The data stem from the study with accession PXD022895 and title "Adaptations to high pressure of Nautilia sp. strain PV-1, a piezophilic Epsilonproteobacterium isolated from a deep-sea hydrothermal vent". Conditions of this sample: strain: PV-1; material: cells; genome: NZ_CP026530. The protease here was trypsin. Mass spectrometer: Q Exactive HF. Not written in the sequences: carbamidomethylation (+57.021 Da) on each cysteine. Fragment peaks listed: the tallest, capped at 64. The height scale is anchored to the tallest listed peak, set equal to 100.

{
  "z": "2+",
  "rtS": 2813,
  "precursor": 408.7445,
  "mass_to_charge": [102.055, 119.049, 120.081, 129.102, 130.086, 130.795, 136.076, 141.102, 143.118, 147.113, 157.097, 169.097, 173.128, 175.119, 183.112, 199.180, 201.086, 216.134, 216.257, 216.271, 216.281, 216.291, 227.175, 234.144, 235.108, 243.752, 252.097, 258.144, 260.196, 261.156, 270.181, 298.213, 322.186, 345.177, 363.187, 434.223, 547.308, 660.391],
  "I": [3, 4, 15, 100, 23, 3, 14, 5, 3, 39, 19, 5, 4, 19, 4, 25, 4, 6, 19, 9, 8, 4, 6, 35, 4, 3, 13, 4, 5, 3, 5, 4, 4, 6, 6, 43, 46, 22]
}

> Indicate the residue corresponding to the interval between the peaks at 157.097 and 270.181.
Gap of 113.084 observed, consistent with residue mass 113.084 for leucine or isoleucine (L/I).

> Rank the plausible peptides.
GVIIAESK
Certainty: high
Next best: none close

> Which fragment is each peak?
147.113 y1, 234.144 y2, 363.187 y3, 434.223 y4, 547.308 y5, 660.391 y6, 157.097 b2, 270.181 b3, 130.086 y1-NH3, 216.134 y2-H2O, 345.177 y3-H2O, 322.186 y6-NH3++, 129.102 a2, 199.180 internal II-CO, 201.086 internal AE, 227.175 internal II, 298.213 internal IIA, 102.055 imm. E

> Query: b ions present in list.
b2 and b3.

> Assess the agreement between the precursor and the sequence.
Compared with the calculated m/z (408.7449), the error amounts to -1.0 ppm.

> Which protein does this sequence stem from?
Phosphoribosylamine--glycine ligase (purD, B9L9E7, Nautilia profundicola), residues 149 to 156.